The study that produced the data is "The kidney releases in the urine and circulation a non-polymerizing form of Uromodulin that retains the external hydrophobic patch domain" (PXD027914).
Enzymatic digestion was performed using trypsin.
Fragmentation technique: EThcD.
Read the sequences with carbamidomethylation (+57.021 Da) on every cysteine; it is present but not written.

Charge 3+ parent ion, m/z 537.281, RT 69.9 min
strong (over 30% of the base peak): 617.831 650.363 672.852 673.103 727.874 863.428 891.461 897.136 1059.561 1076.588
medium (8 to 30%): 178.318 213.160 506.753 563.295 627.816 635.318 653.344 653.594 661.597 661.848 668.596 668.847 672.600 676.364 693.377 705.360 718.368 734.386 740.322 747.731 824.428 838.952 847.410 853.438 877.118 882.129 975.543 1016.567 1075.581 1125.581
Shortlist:
1. SIGPLQHLQMAQMR, 0.60
Assignments: {"y12^2": 705.36, "z11^2": 668.85, "b13^2": 718.37}